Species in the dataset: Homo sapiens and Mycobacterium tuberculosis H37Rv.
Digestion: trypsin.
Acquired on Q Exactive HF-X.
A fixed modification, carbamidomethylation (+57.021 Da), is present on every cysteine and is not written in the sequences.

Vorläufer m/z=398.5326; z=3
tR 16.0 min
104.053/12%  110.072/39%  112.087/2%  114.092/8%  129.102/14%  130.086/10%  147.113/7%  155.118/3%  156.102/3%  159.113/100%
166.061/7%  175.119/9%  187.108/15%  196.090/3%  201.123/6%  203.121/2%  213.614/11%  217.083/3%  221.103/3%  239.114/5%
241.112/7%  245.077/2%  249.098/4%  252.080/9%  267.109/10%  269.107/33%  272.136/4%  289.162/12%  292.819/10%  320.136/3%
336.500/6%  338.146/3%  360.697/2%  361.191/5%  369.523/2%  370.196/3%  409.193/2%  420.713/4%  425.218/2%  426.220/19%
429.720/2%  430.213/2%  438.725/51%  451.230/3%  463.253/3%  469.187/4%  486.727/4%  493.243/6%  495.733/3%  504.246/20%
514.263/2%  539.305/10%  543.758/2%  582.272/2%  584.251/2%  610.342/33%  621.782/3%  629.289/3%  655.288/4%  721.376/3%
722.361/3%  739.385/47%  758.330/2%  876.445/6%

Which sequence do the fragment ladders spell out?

Neutral mass 1192.576 Da (precursor m/z 398.5326, 3+).

y series from the C-terminal end, starting value H2O + H+ (19.018):
y1 175.119: +156.101 = R
y2 289.162: +114.043 = N
y3 426.220: +137.058 = H
y4 539.305: +113.085 = L/I
y5 610.342: +71.037 = A
y6 739.385: +129.043 = E
y7 876.445: +137.060 = H
From the final y ion to the whole peptide (MH+): 317.14 = perhaps M + W (order unknown)

b series, reading in from the N-terminus, initial value a proton (1.007):
b2 187.108: +186.101 = perhaps S + V (order unknown)
b? 584.251: +397.143 = an unassigned stretch
b? 655.288: +71.037 = A

Between the cleavages of b 187.108 and y 876.445, by the precursor mass: 131.04 = M

Together the steps give [186.101]MHEALHNR, with each open stretch written as its mass. Mass does not tell L from I, so L stands for either.

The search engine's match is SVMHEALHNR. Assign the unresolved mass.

The gap of 186.101 is SV, calculated 186.100.
The peptide's calculated mass is 1192.577 Da.

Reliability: near certain
Annotated peaks: a2 = 159.113, y7²⁺ = 438.725, y6 = 739.385, imm. H = 110.072, y5 = 610.342, int. MH = 269.107, y8²⁺ = 504.246, y3 = 426.220, b2 = 187.108, y2 = 289.162, imm. M = 104.053, y3²⁺ = 213.614, y7³⁺ = 292.819, y4 = 539.305, int. HE = 267.109, y1 = 175.119, int. MH-CO = 241.112, y8³⁺ = 336.500, y7 = 876.445, int. HE-CO = 239.114, y6-H2O²⁺ = 361.191, int. MHEA = 469.187, int. HE-H2O = 249.098, b6 = 655.288, y2-NH3 = 272.136, y6²⁺ = 370.196, y6-H2O = 721.376, int. HEA = 338.146, int. HEAL = 451.230, y6-NH3 = 722.361, int. HEA-H2O = 320.136, y8-NH3²⁺ = 495.733, y3-NH3 = 409.193, y7-NH3²⁺ = 430.213, y7-H2O²⁺ = 429.720, y9³⁺ = 369.523, b5 = 584.251, imm. R-NH3 = 112.087